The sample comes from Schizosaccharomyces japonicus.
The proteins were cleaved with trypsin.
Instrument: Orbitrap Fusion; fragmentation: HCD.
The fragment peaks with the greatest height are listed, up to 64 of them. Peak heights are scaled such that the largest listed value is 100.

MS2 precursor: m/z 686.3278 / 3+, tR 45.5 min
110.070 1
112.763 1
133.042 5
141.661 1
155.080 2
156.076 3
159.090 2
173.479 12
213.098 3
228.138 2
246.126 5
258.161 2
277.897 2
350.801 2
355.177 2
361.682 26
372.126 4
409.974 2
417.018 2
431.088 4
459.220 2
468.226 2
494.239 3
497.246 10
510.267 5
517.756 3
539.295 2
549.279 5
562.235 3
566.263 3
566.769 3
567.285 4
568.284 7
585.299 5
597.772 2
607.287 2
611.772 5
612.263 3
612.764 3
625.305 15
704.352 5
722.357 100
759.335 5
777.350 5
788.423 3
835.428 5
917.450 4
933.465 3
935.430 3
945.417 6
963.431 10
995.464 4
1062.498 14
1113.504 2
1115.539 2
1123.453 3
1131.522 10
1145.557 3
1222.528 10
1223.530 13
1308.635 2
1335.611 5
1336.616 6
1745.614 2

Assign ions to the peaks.
110.070 (immonium H), 133.042 (immonium C(cam)), 155.080 (int. PG), 156.076 (y1), 159.090 (immonium W), 213.098 (y2), 361.682 (y9^2+), 494.239 (b5), 497.246 (y6), 568.284 (y7), 611.772 (b11^2+), 625.305 (y8), 722.357 (y9), 759.335 (b8-18), 777.350 (b8), 935.430 (a9), 945.417 (b9-18), 963.431 (b9), 995.464 (y11), 1062.498 (b10), 1222.528 (b11), 1223.530 (b11 M+1), 1335.611 (b12), 1336.616 (b12 M+1)

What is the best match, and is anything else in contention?
EAGVHPGEWVC[+57.0215]IPGAGGGLGH
Posterior probability: 99%

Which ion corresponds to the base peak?
You are looking at y9 at m/z 722.357, which corresponds to the last 9 residues (PGAGGGLGH), charge 1+.